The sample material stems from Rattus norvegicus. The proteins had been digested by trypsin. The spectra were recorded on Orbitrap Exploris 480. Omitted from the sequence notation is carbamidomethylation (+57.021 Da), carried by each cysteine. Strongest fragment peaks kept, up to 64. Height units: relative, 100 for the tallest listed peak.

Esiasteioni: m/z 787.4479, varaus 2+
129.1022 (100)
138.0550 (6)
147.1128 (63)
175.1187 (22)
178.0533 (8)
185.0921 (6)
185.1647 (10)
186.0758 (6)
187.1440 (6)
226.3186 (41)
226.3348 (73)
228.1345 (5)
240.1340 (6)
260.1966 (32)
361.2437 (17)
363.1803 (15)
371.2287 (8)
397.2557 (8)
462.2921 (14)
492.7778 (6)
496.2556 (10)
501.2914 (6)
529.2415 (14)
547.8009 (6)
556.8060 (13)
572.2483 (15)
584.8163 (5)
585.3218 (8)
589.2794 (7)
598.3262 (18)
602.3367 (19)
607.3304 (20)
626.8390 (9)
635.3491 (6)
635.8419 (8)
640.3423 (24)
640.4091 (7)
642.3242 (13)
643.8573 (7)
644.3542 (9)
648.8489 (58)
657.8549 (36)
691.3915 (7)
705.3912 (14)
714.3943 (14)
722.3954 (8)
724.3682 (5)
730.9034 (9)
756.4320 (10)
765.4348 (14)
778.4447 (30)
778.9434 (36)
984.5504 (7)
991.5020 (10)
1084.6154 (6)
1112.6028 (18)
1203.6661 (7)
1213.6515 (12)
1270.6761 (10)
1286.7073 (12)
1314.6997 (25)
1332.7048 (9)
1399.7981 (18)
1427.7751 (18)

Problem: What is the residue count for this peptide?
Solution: 13 residues.

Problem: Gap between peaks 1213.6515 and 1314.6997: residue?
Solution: The spacing comes out at 101.0482. That corresponds to threonine (T), residue mass 101.0477.

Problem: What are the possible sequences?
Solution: IKELRENTQTTIK
Match confidence: 0.99
Competing matches: none found

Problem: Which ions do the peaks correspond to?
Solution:
129.10 → y1-H2O
147.11 → y1
260.20 → y2
361.24 → y3
371.23 → b3
462.29 → y4
492.78 → b8++
547.80 → b9-H2O++
556.81 → b9++
598.33 → b10-H2O++
602.34 → y10++
607.33 → b10++
640.41 → b5
648.85 → b11-H2O++
657.85 → b11++
691.39 → y6
705.39 → b12-H2O++
714.39 → b12++
722.40 → y12-NH3++
730.90 → y12++
778.44 → parent-H2O++
778.94 → parent-H2O++ isotope
984.55 → b8
1084.62 → a9
1112.60 → b9
1203.67 → y10
1213.65 → b10
1286.71 → a11
1314.70 → b11
1332.70 → y11
1427.78 → b12

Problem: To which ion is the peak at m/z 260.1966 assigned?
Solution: The identity of the m/z 260.1966 peak is y2: the last 2 residues (IK), charge 1+.

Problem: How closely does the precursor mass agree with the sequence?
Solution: The error is -1.4 ppm relative to the theoretical m/z of 787.4490.

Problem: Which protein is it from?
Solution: Heterogeneous nuclear ribonucleoprotein K (Hnrnpk, P61980), residues 167 to 179 (other genes whose proteins hold it: 3).